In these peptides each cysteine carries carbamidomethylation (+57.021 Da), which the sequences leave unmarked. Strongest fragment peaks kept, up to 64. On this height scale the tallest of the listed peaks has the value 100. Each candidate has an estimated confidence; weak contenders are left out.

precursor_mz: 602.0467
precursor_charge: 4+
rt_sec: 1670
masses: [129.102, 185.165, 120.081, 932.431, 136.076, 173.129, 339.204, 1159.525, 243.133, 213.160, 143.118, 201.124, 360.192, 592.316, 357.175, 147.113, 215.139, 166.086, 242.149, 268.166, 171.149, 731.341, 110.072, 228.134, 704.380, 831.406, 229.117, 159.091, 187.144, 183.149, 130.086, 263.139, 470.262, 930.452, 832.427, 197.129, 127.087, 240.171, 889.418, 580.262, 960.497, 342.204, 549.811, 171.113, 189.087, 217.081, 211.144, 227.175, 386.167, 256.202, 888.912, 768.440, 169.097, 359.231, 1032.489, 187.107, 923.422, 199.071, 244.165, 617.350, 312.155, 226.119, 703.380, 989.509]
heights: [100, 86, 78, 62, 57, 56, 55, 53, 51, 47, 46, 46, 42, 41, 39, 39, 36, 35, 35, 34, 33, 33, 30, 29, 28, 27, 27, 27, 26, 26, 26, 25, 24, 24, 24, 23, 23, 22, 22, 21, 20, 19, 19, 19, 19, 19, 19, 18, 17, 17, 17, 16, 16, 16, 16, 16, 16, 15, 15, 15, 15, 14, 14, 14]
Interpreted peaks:
y1 +K 147.113
y9 1159.525
y9²⁺ 580.262
y12²⁺ +SSK 731.341
y15²⁺ +DSL 888.912
y16²⁺ +S 932.431
y18²⁺ +SI 1032.489
b2 +VL 213.160
b3 +E 342.204
b8 831.406
y1-H2O 129.102
y1-NH3 130.086
y16-H2O²⁺ 923.422
a2 185.165
H immonium 110.072
F immonium 120.081
y15²⁺+i 889.418
Best hit: VLESISDSLSSKPHNFEDCIK - 0.90
Modifications: only the fixed ones; Molecular formula: C103H165N27O37S; Monoisotopic mass: 2404.1580 Da; Explained intensity: 35%; Bonds covered: 8 of 20; Organism: Saccharomyces cerevisiae; Peptide ends: one end was not made by the enzyme

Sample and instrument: The sample was prepared from Saccharomyces cerevisiae. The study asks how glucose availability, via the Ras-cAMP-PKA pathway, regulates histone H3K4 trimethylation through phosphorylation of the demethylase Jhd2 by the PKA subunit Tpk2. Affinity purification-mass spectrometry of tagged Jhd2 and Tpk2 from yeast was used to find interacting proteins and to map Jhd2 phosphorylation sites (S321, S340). The sample: material: affinity-purified protein complexes from cell lysate; medium: YPD rich medium; time: grown to OD600 1.0; extract: anti-FLAG or IgG bead affinity purification, on-bead trypsin digest. The protease used was trypsin. Fragmentation by HCD; spectra measured on Q Exactive HF.